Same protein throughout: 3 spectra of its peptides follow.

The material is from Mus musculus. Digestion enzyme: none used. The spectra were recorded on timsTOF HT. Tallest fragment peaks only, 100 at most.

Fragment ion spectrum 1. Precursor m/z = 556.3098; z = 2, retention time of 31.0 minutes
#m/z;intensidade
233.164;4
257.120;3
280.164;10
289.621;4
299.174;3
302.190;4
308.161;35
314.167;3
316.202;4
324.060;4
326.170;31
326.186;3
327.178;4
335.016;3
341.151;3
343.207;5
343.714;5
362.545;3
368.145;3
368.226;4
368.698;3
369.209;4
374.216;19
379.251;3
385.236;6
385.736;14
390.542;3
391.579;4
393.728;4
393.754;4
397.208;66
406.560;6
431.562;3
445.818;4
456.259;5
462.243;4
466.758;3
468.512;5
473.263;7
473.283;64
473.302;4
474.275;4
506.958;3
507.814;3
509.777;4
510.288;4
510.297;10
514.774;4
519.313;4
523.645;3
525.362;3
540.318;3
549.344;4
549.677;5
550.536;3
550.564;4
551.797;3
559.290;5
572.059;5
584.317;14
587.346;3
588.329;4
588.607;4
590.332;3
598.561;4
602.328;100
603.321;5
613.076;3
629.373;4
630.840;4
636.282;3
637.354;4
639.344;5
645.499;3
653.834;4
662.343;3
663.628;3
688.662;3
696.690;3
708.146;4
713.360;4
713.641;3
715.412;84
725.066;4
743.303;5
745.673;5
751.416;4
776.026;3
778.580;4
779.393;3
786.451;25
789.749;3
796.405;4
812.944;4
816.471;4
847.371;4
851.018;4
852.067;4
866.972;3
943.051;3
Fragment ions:
374.216 → y3 +ARQ
473.283 → y4 +V
602.328 → y5 +E
715.412 → y6 +L
786.451 → y7 +A
393.728 → y7 2+
326.170 → b3 +(pyro)-QTL
397.208 → b4 +A
510.288 → b5 +L
639.344 → b6 +E
456.259 → y4-NH3
584.317 → y5-H2O
308.161 → b3-H2O
474.275 → b9-H2O 2+
Top hit: (pyro)-QTLALEVARQ (confident, 99%)

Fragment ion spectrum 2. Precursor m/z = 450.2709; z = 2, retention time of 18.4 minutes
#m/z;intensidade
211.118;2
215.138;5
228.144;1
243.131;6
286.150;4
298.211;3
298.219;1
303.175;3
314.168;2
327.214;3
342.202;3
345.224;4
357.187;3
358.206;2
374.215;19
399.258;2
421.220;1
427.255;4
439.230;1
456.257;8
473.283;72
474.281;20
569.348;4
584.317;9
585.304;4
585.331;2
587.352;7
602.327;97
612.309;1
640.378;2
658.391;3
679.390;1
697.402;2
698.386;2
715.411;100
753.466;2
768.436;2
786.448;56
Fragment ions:
303.175 → y2 +RQ
374.215 → y3 +A
473.283 → y4 +V
602.327 → y5 +E
715.411 → y6 +L
358.206 → y6 2+
786.448 → y7 +A
298.211 → b3 +LAL
427.255 → b4 +E
753.466 → b7 +VAR
286.150 → y2-NH3
357.187 → y3-NH3
456.257 → y4-NH3
584.317 → y5-H2O
585.304 → y5-NH3
697.402 → y6-H2O
698.386 → y6-NH3
768.436 → y7-H2O
399.258 → a4
228.144 → internal AR
327.214 → internal VAR
342.202 → internal LEV
Top hit: LALEVARQ (confident, 99%)

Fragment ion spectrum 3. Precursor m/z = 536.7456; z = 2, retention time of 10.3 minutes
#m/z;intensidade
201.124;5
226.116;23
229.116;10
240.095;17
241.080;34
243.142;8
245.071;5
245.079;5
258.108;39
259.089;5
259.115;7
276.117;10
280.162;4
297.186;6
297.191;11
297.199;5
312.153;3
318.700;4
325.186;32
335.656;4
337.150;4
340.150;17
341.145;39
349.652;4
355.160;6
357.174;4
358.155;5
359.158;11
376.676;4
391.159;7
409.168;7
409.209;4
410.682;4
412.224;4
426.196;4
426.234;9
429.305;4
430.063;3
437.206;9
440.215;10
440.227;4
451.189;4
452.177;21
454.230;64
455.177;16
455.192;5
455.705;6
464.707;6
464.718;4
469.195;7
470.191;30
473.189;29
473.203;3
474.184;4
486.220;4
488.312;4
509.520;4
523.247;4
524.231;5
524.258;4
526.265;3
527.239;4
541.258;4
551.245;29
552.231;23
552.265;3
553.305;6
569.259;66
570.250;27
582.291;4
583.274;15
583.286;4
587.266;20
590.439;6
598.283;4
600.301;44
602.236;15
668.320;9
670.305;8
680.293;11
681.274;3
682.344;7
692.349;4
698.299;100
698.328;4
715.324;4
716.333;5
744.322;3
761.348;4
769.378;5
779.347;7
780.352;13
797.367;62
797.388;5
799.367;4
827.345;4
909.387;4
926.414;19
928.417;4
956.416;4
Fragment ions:
276.117 → y2 +EQ
600.301 → y5 +PQV
715.324 → y6 +D
229.116 → b2 +EV
358.155 → b3 +E
473.189 → b4 +D
570.250 → b5 +P
698.299 → b6 +Q
797.367 → b7 +V
926.414 → b8 +E
258.108 → y2-H2O
259.089 → y2-NH3
357.174 → y3-H2O
486.220 → y4-NH3
582.291 → y5-H2O
583.274 → y5-NH3
827.345 → y7-NH3
340.150 → b3-H2O
455.177 → b4-H2O
552.231 → b5-H2O
680.293 → b6-H2O
681.274 → b6-NH3
779.347 → b7-H2O
780.352 → b7-NH3
909.387 → b8-NH3
201.124 → a2
670.305 → a6
245.079 → internal ED
325.186 → internal PQV
341.145 → internal DPQ
440.215 → internal DPQV
454.230 → internal PQVE
470.191 → internal EDPQ
Top hit: EVEDPQVEQ (confident, 99%)

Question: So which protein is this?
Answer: Insulin-1 (Ins1, P01325).

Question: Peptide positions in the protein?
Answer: EVEDPQVEQ (57-65), QTLALEVARQ (76-85), LALEVARQ (78-85).

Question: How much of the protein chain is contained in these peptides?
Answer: 19 of 108 amino acid residues (18%).